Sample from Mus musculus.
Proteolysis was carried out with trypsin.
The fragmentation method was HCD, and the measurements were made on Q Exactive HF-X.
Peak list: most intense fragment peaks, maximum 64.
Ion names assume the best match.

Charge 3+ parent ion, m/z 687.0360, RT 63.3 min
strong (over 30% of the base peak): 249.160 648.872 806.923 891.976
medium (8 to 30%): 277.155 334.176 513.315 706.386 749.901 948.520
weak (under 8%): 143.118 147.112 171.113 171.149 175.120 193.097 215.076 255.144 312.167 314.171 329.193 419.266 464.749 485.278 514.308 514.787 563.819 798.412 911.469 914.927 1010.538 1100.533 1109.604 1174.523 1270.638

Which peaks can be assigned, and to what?
143.118 is internal-LG-CO; 171.113 is internal-LG; 175.120 is y1; 249.160 is a2; 255.144 is y2-NH3; 277.155 is b2; 312.167 is y3-NH3; 329.193 is y3; 334.176 is b3; 464.749 is y9++; 513.315 is y5; 563.819 is y11++; 648.872 is y13++; 706.386 is y14++; 749.901 is y15++; 798.412 is y16-NH3++; 806.923 is y16++; 891.976 is y18++; 911.469 is y9-NH3; 948.520 is y19++; 1010.538 is y10-NH3; 1109.604 is y11-NH3

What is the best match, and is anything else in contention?
YLGINSDGLVVGRSDAIGPR
Posterior probability: 99%

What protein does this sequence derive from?
Protein FRG1 (Frg1, P97376), residues 116 to 135.